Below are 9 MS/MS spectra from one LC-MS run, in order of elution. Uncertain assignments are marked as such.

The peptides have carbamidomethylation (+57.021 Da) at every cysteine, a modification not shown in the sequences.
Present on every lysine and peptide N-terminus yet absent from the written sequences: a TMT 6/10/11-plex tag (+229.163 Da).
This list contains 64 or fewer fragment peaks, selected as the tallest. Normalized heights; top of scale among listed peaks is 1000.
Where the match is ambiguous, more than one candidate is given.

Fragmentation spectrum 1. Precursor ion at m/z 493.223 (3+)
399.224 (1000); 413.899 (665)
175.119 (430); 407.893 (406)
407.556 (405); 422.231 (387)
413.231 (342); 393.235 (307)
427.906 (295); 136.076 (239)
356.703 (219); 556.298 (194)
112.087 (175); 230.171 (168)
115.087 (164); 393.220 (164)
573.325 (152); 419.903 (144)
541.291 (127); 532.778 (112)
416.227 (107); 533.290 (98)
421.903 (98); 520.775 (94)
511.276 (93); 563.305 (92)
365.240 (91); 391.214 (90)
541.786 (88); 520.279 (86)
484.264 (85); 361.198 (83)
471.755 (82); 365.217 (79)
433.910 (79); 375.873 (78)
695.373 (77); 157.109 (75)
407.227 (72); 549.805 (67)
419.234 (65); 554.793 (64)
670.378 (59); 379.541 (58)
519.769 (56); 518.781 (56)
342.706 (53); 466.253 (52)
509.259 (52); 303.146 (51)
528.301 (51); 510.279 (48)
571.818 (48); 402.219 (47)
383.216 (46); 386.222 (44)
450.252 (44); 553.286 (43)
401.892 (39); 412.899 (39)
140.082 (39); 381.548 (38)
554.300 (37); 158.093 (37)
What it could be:
1) YYRS[Phospho]TS[Phospho]RR - 0.55
2) YYRS[Phospho]T[Phospho]SRR - 0.25
3) YYRST[Phospho]S[Phospho]RR - 0.15
These differ only in where the modification sits.
Organism: Plasmodium falciparum
What each peak is (top candidate):
175.12  y1
393.24  b1
556.30  b2
356.70  b3^2
157.11  y1-18
158.09  y1-17
695.37  b3-17
391.21  b4-98^2
365.24  a1
528.30  a2
112.09  imm(R-17)
136.08  imm(Y)
230.17  intact tag

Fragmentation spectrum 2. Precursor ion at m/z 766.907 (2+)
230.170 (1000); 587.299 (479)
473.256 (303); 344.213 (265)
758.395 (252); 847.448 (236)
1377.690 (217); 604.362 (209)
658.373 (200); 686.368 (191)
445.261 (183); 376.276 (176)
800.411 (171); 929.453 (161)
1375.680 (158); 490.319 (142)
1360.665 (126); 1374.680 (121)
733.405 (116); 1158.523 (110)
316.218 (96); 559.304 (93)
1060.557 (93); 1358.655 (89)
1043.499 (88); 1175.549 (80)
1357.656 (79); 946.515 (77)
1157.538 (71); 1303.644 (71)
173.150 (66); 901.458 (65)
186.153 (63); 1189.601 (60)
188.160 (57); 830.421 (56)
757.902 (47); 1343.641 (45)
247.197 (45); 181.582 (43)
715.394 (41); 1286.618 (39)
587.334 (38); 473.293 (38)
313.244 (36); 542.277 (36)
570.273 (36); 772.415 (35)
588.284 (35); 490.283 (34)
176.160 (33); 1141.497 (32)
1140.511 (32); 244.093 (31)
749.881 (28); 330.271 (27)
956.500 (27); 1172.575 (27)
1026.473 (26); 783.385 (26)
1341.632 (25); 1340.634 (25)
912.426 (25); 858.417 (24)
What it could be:
1) NENVNENNK - 0.99
Organism: Plasmodium falciparum; Order not shown by the fragments: none
What each peak is:
376.28  y1
490.32  y2
604.36  y3
733.41  y4
847.45  y5
946.52  y6
1060.56  y7
1189.60  y8
344.21  b1
473.26  b2
587.30  b3
686.37  b4
800.41  b5
929.45  b6
1043.50  b7
1157.54  b8
473.29  y2-17
587.33  y3-17
715.39  y4-18
830.42  y5-17
1172.58  y8-17
570.27  b3-17
783.39  b5-17
912.43  b6-17
1026.47  b7-17
1140.51  b8-17
316.22  a1
445.26  a2
559.30  a3
658.37  a4
772.42  a5
901.46  a6
757.90  precursor-18^2
758.40  precursor-17^2
244.09  int EN
230.17  intact tag

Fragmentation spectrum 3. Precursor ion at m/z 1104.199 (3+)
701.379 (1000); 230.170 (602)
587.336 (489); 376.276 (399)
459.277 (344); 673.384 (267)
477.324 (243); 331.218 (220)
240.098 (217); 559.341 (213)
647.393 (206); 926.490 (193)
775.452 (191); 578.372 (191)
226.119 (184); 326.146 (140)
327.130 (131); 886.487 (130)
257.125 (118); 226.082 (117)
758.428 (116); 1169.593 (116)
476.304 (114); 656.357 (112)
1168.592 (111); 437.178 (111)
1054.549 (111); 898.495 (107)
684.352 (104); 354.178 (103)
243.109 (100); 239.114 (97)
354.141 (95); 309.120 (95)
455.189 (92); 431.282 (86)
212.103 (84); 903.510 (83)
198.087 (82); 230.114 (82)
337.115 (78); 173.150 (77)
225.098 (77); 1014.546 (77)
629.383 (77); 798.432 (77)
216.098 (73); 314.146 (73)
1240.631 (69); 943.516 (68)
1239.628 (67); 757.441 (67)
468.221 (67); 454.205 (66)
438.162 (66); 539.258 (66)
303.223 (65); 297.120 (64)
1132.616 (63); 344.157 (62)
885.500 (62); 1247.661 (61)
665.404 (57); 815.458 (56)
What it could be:
1) TQQNPQQNAQQNTQQNTQQQS[Phospho]TTK - 0.95
Organism: Plasmodium falciparum; Order not shown by the fragments: Q10-S21
What each peak is:
376.28  y1
477.32  y2
578.37  y3
331.22  b1
459.28  b2
587.34  b3
701.38  b4
798.43  b5
926.49  b6
1054.55  b7
1168.59  b8
1239.63  b9
647.39  y4-98
775.45  y5-98
903.51  y6-98
1132.62  y8-98
684.35  b4-17
303.22  a1
431.28  a2
559.34  a3
673.38  a4
898.50  a6
198.09  int NT-18
212.10  int NP
216.10  int NT
226.12  int PQ
230.11  int TQ
243.11  int QN
257.13  int QQ
314.15  int QNA
326.15  int QNT-18
344.16  int QNT
354.18  int PQQ
468.22  int QQNP
539.26  int PQQNA
230.17  intact tag
1169.59  b8 13C
1240.63  b9 13C

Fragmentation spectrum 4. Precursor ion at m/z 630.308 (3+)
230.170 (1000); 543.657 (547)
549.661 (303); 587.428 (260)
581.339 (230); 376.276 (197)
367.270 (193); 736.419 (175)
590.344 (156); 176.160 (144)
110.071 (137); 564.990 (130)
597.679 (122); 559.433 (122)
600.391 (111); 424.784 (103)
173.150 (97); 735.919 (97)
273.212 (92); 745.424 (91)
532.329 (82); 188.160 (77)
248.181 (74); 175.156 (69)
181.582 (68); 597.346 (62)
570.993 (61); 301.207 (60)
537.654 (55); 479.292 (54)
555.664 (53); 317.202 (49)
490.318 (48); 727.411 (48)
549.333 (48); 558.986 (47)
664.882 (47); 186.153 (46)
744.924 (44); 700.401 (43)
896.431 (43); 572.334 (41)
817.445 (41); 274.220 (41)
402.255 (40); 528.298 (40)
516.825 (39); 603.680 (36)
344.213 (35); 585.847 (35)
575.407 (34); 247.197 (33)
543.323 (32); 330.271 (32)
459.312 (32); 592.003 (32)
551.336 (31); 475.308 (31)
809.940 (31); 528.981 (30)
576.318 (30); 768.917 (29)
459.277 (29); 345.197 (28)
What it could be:
1) ATGS[Phospho]S[Phospho]M[Oxidation]TDKK - 0.70
2) ATGS[Phospho]SM[Oxidation]T[Phospho]DKK - 0.10
3) ATGSS[Phospho]M[Oxidation]T[Phospho]DKK - 0.05
These differ only in where the modification sits.
Organism: Plasmodium falciparum
What each peak is (top candidate):
376.28  y1
367.27  y2^2
424.78  y3^2
475.31  y4^2
301.21  b1
402.26  b2
459.28  b3
528.30  b4-98
273.21  a1
230.17  intact tag

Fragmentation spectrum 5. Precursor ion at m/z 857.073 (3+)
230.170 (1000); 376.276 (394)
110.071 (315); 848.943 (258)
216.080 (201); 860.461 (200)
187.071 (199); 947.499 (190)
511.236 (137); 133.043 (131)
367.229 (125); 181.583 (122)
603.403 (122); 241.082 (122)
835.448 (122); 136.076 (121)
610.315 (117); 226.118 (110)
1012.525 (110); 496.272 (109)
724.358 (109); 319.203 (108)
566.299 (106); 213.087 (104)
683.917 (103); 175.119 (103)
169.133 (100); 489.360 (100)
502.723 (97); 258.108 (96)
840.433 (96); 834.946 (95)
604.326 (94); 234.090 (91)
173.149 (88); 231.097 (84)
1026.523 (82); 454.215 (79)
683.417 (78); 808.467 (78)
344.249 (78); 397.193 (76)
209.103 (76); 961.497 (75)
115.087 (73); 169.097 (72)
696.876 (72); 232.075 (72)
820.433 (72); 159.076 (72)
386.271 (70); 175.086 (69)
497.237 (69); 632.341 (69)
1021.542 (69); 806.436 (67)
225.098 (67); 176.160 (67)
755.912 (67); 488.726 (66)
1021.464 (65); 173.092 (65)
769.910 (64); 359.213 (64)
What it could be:
1) HENNS[Phospho]NNIYNIDNDNIK - 0.99
Organism: Plasmodium falciparum; Order not shown by the fragments: S5-I11, D12-D14
What each peak is:
376.28  y1
489.36  y2
603.40  y3
947.50  y6
367.23  b1
496.27  b2
610.32  b3
724.36  b4
397.19  b5-98^2
454.22  b6-98^2
1021.46  b7-98
511.24  b7-98^2
110.07  imm(H)
136.08  imm(Y)
230.17  intact tag

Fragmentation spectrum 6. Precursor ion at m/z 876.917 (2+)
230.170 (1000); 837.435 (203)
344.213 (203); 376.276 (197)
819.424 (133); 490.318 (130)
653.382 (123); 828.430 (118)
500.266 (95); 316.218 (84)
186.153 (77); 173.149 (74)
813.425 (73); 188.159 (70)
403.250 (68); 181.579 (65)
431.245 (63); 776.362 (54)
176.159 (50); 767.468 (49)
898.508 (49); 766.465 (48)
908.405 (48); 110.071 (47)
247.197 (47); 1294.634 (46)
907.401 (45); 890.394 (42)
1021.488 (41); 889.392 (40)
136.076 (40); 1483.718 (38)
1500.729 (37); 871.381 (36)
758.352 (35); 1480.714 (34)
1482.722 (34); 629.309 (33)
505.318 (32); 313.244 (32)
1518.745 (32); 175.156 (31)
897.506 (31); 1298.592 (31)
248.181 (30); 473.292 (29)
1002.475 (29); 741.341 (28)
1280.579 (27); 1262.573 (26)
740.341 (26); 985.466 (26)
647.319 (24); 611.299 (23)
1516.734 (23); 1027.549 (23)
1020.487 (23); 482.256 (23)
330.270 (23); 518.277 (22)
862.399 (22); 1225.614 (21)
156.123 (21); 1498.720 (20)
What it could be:
1) NSS[Phospho]EEMLYNK - 0.90
2) NSSEEMLY[Phospho]NK - 0.10
These differ only in where the modification sits.
Organism: Plasmodium falciparum; Order not shown by the fragments: S3-E5
What each peak is (top candidate):
376.28  y1
490.32  y2
653.38  y3
766.47  y4
897.51  y5
344.21  b1
431.25  b2
473.29  y2-17
500.27  b3-98
629.31  b4-98
758.35  b5-98
889.39  b6-98
1002.48  b7-98
316.22  a1
403.25  a2
136.08  imm(Y)
230.17  intact tag
890.39  b6-98 13C

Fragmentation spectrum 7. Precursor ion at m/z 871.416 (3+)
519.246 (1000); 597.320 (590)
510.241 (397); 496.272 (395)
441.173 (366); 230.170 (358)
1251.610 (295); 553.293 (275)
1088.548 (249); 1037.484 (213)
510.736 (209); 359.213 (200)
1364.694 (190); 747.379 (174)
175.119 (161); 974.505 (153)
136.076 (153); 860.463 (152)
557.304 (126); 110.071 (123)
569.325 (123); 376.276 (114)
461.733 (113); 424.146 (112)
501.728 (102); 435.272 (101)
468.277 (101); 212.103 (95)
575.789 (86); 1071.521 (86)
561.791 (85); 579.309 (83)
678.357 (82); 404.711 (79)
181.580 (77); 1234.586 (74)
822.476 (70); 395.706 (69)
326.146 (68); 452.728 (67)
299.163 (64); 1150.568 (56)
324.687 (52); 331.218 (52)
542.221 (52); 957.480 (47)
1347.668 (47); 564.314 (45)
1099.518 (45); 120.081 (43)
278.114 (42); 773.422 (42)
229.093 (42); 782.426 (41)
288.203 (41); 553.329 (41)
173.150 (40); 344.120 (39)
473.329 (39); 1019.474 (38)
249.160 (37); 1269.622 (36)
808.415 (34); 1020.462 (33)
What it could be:
1) EHTPNNDILYNNIS[Phospho]NEFIR - 0.99
Organism: Plasmodium falciparum; Order not shown by the fragments: P4-N5, L9-S14
What each peak is:
175.12  y1
288.20  y2
435.27  y3
564.31  y4
678.36  y5
359.21  b1
496.27  b2
597.32  b3
299.16  b3^2
808.42  b5
404.71  b5^2
461.73  b6^2
1037.48  b7
519.25  b7^2
1150.57  b8
575.79  b8^2
747.38  y6-98
860.46  y7-98
974.51  y8-98
1088.55  y9-98
1251.61  y10-98
1364.69  y11-98
579.31  b3-18
395.71  b5-18^2
452.73  b6-18^2
1019.47  b7-18
1020.46  b7-17
510.24  b7-18^2
510.74  b7-17^2
331.22  a1
468.28  a2
569.33  a3
212.10  int PN
229.09  int NN
278.11  int YN
326.15  int PNN
344.12  int NND
441.17  int PNND
110.07  imm(H)
120.08  imm(F)
136.08  imm(Y)
230.17  intact tag

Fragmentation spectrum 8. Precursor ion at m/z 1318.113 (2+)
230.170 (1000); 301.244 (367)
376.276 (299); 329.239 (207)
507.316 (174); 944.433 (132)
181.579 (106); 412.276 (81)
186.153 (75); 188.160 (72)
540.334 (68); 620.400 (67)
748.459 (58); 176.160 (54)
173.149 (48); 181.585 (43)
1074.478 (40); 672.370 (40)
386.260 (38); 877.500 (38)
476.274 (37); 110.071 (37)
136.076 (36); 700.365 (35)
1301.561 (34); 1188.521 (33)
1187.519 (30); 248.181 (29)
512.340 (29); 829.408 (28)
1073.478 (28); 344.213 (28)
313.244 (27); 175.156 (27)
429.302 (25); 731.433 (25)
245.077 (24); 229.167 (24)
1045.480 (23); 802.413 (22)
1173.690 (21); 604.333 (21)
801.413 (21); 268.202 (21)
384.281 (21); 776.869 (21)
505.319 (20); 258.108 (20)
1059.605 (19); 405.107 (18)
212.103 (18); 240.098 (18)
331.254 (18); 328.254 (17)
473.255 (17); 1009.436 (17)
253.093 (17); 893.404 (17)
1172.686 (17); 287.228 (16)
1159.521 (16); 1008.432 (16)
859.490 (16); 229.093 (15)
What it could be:
1) VM[Oxidation]QCEDENNLS[Phospho]IEQIMK - 0.99
Organism: Plasmodium falciparum; Order not shown by the fragments: C4-E5, E7-I12
What each peak is:
376.28  y1
507.32  y2
620.40  y3
748.46  y4
877.50  y5
329.24  b1
476.27  b2
604.33  b3
893.40  b5
1008.43  b6
731.43  y4-17
859.49  y5-18
1059.61  y7-98
1172.69  y8-98
412.28  b2-64
540.33  b3-64
700.37  b4-64
829.41  b5-64
944.43  b6-64
1073.48  b7-64
1187.52  b8-64
1301.56  b9-64
301.24  a1
405.11  int CED
230.17  intact tag
1009.44  b6 13C
1173.69  y8-98 13C
1188.52  b8-64 13C

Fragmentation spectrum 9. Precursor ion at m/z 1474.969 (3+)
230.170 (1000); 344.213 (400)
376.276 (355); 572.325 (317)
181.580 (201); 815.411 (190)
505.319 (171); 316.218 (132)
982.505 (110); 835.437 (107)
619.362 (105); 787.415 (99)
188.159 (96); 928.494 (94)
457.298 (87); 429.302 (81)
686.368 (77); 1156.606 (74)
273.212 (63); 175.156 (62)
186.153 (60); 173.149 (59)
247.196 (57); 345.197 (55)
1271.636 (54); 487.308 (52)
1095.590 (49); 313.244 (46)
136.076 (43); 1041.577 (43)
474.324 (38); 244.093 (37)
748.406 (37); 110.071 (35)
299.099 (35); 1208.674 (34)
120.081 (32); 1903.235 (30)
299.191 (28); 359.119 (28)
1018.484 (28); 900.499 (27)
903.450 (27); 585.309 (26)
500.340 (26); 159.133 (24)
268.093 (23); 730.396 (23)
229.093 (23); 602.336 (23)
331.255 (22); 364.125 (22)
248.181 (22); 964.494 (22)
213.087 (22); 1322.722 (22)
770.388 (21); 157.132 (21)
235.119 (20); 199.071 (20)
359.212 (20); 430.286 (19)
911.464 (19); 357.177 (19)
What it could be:
1) NIDNELIDDRYNESNNNCS[Phospho]ETS[Phospho]NNLLFSENEK - 0.15
2) NIDNELIDDRYNES[Phospho]NNNCS[Phospho]ETSNNLLFSENEK - 0.10
3) NIDNELIDDRY[Phospho]NESNNNCS[Phospho]ETSNNLLFSENEK - 0.10
4) NIDNELIDDRYNES[Phospho]NNNCSETS[Phospho]NNLLFSENEK - 0.10
These differ only in where the modification sits.
What each peak is (top candidate):
376.28  y1
505.32  y2
619.36  y3
748.41  y4
835.44  y5
982.51  y6
1095.59  y7
1208.67  y8
1322.72  y9
344.21  b1
457.30  b2
572.33  b3
686.37  b4
815.41  b5
928.49  b6
1041.58  b7
1156.61  b8
1271.64  b9
487.31  y2-18
602.34  y3-17
730.40  y4-18
964.49  y6-18
911.46  b6-17
316.22  a1
429.30  a2
787.42  a5
900.50  a6
229.09  int NN
244.09  int NE
357.18  int NEL
359.12  int DNE
120.08  imm(F)
136.08  imm(Y)
230.17  intact tag

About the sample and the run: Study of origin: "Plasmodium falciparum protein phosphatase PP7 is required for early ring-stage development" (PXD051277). Origin (species): Plasmodium falciparum 3D7. Conditions of this sample: strain: 3D7 DiCre PP7-HA:loxP; material: schizonts (saponin-lysed parasite pellet); medium: RPMI 1640 with Albumax II in human erythrocytes; extract: SMOAC phosphopeptide enrichment, basic reversed-phase fractionation; tmt channels: vehicle (DMSO) vs rapamycin-induced PP7 disruption, 5 each; fraction: fraction 4. The digesting enzyme was trypsin. MS instrument: Orbitrap Eclipse | fragmentation: HCD.